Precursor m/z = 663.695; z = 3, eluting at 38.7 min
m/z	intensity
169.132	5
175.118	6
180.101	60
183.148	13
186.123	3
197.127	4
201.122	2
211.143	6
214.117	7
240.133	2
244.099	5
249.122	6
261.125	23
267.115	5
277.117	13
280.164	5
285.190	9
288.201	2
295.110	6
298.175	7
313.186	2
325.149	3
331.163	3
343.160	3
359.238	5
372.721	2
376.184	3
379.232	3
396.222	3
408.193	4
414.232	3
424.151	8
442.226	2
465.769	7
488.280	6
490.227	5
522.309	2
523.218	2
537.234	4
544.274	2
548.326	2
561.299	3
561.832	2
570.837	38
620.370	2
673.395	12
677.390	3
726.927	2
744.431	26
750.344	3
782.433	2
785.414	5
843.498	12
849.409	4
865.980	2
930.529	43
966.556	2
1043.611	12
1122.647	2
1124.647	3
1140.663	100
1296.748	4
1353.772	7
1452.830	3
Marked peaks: 175.118 is y(1), 288.201 is y(2), 359.238 is y(3), 488.280 is y(4), 673.395 is y(5), 744.431 is y(6), 372.721 is y(6) 2+, 843.498 is y(7), 930.529 is y(8), 465.769 is y(8) 2+, 1043.611 is y(9), 522.309 is y(9) 2+, 1140.663 is y(10), 570.837 is y(10) 2+, 620.370 is y(11) 2+, 1296.748 is y(12), 1353.772 is y(13), 677.390 is y(13) 2+, 1452.830 is y(14), 726.927 is y(14) 2+, 261.125 is b(2), 408.193 is b(3), 537.234 is b(4), 750.344 is b(7), 849.409 is b(8), 1122.647 is y(10)-H2O, 561.832 is y(10)-H2O 2+, 782.433 is y(15)-H2O 2+, 197.127 is b(2)-CH4SO, 785.414 is b(8)-CH4SO, 183.148 is int PL-CO, 201.122 is int LS, 211.143 is int PL, 214.117 is int VGG, 249.122 is int FE-CO, 267.115 is int M(ox)F-CO, 277.117 is int FE, 280.164 is int PLS-H2O, 295.110 is int M(ox)F, 298.175 is int PLS, 313.186 is int VGGV, 343.160 is int EVGG, 376.184 is int FEV, 424.151 is int M(ox)FE, 523.218 is int M(ox)FEV
Best match: IM(ox)FEVGGVPLSVAK(cam)EALR
Estimated confidence: 90%
Modified residues: oxidation on M2 and carbamidomethylation on K14; Formula: C89H149N23O26S; Monoisotopic mass: 1988.0765 Da; Intensity explained: 78%; Cleavages seen: 16 of 17; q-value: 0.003; Source protein: Large ribosomal subunit protein uL16 (rplP, A5FMZ3); Protein's organism: Flavobacterium johnsoniae; Observed mass: 1988.063 Da; Order not shown by the fragments: I1-M2

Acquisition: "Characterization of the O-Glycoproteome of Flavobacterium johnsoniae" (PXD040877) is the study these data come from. Organism: Flavobacterium johnsoniae UW101. The sample: strain: UW101; material: soluble fraction; extract: SDS-PAGE gel bands, trypsin digest. Enzyme used for proteolysis: trypsin. Instrument | Orbitrap Fusion Lumos.